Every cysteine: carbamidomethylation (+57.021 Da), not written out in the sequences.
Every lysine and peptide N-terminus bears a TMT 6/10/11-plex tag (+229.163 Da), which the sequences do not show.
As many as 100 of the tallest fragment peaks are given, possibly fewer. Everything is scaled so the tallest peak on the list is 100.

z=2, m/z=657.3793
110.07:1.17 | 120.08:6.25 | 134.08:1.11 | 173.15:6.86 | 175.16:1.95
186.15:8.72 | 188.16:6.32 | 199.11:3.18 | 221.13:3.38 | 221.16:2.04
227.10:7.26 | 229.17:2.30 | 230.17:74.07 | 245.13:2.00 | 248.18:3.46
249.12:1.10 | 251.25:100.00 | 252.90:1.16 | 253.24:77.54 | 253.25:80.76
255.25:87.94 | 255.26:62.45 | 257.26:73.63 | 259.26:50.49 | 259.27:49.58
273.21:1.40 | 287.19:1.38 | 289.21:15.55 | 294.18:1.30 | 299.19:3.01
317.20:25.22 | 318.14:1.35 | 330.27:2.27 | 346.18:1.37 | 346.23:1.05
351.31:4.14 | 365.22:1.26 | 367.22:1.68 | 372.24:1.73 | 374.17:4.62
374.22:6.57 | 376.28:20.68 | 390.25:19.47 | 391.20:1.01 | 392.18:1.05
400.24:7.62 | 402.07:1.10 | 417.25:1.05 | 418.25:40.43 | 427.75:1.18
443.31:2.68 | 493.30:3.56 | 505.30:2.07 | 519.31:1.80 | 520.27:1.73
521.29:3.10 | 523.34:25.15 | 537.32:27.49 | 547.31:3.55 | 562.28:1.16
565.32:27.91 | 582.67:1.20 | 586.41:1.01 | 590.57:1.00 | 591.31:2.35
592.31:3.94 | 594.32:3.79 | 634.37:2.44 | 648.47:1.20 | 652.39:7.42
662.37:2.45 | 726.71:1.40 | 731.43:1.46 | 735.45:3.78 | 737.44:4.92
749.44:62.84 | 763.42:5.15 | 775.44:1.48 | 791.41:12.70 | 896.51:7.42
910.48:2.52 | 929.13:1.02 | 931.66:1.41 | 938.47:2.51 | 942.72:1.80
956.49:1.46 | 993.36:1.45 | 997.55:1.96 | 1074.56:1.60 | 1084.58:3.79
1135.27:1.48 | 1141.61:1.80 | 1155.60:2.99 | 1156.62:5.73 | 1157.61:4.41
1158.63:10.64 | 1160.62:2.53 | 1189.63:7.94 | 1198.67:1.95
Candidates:
1. STFPEFK - near certain, 99%
Mods: only the fixed ones; Chemical formula: C57[13C]8H98N10[15N]2O16; Calculated monoisotopic mass: 1312.7433 Da; Cleavages seen: 6 of 6; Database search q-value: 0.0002; Organism: Mytilus galloprovincialis; Neutral mass: 1312.744 Da
Peak labels:
| m/z | ion |
|---|---|
| 230.17 | cleaved tag |
| 749.44 | y4+ |
| 418.25 | b2+ |
| 565.32 | b3+ |
| 537.32 | a3+ |
| 317.20 | b1+ |
| 523.34 | y2+ |
| 376.28 | y1+ |
| 390.25 | a2+ |
| 289.21 | a1+ |
| 791.41 | b5+ |
| 400.24 | b2-H2O+ |
| 652.39 | y3+ |
| 896.51 | y5+ |
| 120.08 | imm F |
| 763.42 | a5+ |
| 374.17 | int FPE |
| 547.31 | b3-H2O+ |
| 910.48 | a6+ |
| 938.47 | b6+ |
| 662.37 | b4+ |
| 634.37 | y3-H2O+ |
| 997.55 | y6+ |
| 731.43 | y4-H2O+ |
| 346.18 | int TFP |

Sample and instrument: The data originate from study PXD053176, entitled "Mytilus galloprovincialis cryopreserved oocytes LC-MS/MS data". The sample is from Mytilus galloprovincialis. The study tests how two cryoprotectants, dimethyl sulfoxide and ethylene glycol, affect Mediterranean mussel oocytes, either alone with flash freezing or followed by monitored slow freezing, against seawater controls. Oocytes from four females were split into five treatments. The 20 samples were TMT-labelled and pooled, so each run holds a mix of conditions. Recorded for this sample: material: oocytes; multiplexed conditions: seawater control, DMSO 1.5 M, ethylene glycol 1.5 M, each cryoprotectant with flash freezing or monitored slow freezing; fraction: 6. Proteolysis was carried out with trypsin. MS instrument: LTQ Orbitrap Elite.